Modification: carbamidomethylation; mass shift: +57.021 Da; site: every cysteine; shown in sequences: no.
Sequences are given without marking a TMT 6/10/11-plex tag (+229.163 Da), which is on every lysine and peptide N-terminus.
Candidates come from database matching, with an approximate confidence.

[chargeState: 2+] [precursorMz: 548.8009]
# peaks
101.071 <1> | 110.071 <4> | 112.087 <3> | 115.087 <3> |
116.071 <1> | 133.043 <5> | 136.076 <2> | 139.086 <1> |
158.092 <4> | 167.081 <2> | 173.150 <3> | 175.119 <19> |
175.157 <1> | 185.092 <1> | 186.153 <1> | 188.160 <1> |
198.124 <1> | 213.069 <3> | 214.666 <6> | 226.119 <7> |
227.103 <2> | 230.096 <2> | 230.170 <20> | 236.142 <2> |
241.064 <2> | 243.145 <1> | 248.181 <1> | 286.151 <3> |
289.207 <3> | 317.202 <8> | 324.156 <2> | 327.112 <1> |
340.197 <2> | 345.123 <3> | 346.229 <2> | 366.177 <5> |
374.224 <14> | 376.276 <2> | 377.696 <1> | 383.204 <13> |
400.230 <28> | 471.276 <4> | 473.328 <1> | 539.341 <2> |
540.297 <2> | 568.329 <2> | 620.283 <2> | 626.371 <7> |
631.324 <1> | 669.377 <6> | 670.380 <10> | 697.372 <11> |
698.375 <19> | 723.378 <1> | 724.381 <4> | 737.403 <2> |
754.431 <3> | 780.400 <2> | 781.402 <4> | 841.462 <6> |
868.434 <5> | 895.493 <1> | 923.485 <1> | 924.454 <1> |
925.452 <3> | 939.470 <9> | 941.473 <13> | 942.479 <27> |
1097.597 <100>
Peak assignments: 175.119 y1, 400.230 y3, 723.378 y6, 780.400 y7, 317.202 b1, 374.224 b2, 471.276 b3, 568.329 b4, 697.372 b5, 158.092 y1-17, 286.151 y2-17, 383.204 y3-17, 289.207 a1, 346.229 a2, 669.377 a5, 324.156 internal-PPE, 101.071 imm. Q, 112.087 imm. R-17, 230.170 tag ion
Possible sequences:
#1 SGPPEPQR (confidence 98%)
Chemical formula: C44[13C]4H78N13[15N]O15 | Mass error: -0.3 ppm | Share of listed intensity explained: 33% | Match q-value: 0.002 | Protein: WAS/WASL-interacting protein family member 1 (WIPF1, O43516) | Taxon: Homo sapiens | Precursor neutral mass: 1095.587 Da | Residues whose order the peaks leave open: P6-Q7

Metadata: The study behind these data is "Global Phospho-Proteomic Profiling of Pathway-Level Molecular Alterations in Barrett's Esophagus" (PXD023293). The sample under study is from Homo sapiens. Conditions of this sample: material: esophageal biopsy; multiplexed: Barrett's esophagus, paired adjacent normal and non-Barrett's control biopsies. The protein sample was treated with trypsin for digestion. Note that the instrument was Q Exactive HF-X. These are deconvoluted peaks, so an ion of higher charge, the precursor included, can appear at its 1+ m/z.